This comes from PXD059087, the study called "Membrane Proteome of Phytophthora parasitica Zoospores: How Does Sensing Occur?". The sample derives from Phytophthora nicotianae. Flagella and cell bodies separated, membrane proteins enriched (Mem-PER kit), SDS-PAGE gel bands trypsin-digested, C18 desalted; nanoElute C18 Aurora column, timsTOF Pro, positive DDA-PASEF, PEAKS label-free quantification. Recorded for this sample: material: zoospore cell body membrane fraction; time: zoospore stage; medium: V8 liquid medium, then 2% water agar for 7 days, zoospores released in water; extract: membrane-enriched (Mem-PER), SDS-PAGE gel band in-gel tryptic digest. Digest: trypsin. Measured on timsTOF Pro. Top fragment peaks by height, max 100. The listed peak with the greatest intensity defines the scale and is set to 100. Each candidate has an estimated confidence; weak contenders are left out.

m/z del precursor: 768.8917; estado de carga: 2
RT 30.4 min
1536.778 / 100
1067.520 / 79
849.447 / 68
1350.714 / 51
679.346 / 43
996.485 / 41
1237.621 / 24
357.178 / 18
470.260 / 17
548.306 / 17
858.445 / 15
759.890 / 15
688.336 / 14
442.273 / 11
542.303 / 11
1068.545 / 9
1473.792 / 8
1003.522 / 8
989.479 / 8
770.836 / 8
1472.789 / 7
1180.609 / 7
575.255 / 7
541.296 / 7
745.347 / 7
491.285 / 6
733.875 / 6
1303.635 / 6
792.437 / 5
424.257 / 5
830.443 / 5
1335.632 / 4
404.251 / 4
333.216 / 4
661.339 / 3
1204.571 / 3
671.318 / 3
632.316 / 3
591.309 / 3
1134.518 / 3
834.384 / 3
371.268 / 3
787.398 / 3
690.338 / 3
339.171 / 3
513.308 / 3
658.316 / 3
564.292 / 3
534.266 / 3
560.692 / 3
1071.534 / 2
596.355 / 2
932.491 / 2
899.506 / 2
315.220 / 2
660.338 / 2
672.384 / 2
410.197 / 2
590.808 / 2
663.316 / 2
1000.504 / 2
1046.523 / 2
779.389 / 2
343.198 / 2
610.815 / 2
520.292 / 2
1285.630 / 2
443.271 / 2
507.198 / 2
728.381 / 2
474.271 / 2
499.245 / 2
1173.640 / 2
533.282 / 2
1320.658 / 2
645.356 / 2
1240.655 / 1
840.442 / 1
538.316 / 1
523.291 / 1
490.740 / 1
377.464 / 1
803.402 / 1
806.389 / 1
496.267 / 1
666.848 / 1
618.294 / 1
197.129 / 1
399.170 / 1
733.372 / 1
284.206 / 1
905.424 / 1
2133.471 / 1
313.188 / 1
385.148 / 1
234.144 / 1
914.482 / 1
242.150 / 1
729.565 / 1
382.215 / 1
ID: ADIGIAM(ox)GIMGSAVSK [0.99]
Modified residues: oxidation on M7
Share of listed intensity explained: 78%
Cleavages seen: 14 of 15
Labelled peaks: 234.14: y2 | 242.15: int(GIA) | 333.22: y3 | 339.17: b4-H2O | 357.18: b4 | 404.25: y4 | 470.26: b5 | 491.29: y5 | 523.29: b6-H2O | 534.27: y11^2 | 541.30: b6 | 548.31: y6 | 590.81: y12^2 | 610.82: y13-NH3^2 | 660.34: a7 | 661.34: y7-H2O | 666.85: y14-H2O^2 | 679.35: y7 | 688.34: b7 | 733.37: y15^2 | 745.35: b8 | 759.89: precursor-H2O^2 | 792.44: y8 | 830.44: a9 | 840.44: b9-H2O | 849.45: y9 | 858.45: b9 | 932.49: y10-CH4SO | 989.48: b10 | 996.49: y10 | 1003.52: y11-CH4SO | 1067.52: y11 | 1180.61: y12 | 1204.57: b13 | 1237.62: y13 | 1285.63: b14-H2O | 1303.64: b14 | 1350.71: y14 | 1536.78: precursor